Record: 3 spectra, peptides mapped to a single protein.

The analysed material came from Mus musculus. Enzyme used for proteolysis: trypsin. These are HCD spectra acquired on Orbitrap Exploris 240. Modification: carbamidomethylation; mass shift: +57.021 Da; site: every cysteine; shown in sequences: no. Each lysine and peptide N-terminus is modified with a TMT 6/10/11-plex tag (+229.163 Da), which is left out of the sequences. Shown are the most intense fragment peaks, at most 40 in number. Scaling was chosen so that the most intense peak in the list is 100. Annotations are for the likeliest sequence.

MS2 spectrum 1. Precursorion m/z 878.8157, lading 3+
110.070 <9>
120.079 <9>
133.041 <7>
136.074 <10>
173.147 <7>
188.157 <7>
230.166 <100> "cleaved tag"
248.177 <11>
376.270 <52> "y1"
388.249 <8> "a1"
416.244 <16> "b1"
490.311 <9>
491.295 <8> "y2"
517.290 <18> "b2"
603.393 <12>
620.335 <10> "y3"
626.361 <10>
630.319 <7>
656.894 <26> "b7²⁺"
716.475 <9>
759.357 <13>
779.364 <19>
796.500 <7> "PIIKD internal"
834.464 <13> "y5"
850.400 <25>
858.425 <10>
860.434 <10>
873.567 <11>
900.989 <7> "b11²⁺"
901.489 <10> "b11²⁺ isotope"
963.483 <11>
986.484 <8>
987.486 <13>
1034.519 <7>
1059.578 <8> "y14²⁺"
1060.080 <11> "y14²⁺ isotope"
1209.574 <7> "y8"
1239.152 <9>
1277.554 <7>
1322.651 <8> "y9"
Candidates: {"WTPIIKDIMEDTIEDK": "99%"}

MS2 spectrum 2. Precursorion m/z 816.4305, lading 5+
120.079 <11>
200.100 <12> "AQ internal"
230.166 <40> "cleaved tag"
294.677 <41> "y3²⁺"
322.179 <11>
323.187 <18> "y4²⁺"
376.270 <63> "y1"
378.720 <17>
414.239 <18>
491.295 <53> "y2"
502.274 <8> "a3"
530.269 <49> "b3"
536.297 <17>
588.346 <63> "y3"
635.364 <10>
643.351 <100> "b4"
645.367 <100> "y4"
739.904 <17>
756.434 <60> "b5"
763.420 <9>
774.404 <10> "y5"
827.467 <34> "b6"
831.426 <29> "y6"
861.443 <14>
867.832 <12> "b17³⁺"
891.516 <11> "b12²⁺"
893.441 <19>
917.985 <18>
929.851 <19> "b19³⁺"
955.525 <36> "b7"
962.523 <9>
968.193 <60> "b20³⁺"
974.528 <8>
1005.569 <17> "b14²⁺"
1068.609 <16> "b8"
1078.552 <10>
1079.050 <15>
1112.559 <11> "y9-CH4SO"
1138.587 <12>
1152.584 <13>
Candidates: {"DNALLAQLIQDKLDAYKADDPTM(+15.99)GEGPDK": "99%"}

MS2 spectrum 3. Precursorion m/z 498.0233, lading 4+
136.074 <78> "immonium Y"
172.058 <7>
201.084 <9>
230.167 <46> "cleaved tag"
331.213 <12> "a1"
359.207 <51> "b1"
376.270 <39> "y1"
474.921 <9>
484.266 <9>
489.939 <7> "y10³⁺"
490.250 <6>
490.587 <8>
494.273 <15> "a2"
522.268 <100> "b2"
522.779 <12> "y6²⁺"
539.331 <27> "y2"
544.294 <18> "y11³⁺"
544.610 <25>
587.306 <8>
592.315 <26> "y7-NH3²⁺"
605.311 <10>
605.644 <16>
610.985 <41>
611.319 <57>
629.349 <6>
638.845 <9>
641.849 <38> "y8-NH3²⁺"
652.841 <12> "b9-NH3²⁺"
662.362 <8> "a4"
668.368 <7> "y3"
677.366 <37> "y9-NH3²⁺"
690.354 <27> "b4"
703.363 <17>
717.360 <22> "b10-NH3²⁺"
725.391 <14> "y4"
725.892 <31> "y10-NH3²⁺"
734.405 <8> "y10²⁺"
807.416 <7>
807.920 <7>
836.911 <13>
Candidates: {"EYPAVRYRGEYK": "99%"}

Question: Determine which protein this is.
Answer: Syntaxin-binding protein 1 (Stxbp1, O08599).

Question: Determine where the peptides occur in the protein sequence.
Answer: EYPAVRYRGEYK (185-196), DNALLAQLIQDKLDAYKADDPTMGEGPDK (197-225), WTPIIKDIMEDTIEDK (478-493).

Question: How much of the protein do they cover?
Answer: The covered part amounts to 57 of 594 residues (10%).